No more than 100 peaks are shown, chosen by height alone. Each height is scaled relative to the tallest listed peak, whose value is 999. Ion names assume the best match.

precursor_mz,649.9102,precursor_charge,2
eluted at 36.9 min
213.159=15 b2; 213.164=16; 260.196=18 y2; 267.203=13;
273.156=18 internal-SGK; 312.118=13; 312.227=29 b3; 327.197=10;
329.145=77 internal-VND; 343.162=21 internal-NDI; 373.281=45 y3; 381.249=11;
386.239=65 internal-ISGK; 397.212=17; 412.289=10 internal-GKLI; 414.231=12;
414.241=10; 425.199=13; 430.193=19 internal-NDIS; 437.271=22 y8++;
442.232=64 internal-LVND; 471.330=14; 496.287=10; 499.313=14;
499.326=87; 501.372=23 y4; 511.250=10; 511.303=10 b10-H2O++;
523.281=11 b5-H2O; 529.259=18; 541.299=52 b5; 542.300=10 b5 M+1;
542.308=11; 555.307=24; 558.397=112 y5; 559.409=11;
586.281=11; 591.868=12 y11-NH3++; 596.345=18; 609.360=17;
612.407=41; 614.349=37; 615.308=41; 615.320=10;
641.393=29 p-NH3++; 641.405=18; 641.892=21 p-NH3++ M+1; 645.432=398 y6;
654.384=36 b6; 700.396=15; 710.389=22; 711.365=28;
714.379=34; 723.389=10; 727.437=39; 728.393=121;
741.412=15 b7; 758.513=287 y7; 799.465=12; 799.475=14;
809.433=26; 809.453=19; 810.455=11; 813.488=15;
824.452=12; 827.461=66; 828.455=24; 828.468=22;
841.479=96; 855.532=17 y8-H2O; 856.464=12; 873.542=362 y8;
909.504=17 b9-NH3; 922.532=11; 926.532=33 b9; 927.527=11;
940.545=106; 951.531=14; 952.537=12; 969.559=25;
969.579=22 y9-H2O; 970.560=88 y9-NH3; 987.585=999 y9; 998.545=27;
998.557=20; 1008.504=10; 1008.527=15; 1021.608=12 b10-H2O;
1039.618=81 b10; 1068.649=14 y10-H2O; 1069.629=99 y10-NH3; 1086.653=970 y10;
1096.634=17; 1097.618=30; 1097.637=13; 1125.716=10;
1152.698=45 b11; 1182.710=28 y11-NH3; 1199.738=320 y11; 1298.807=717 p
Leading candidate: VLVNDISGKLIK [99%]
Mods: none; Chemical formula: C59H107N15O17; Neutral mass: 1297.806 Da

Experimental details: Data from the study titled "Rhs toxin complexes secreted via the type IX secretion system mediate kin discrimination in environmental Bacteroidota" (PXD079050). This one is from Chryseobacterium nematophagum. The sample: material: culture supernatant (secreted proteins); genotype: wild type; time: overnight culture; extract: TCA precipitation. The digest was prepared with trypsin. Measured on timsTOF HT.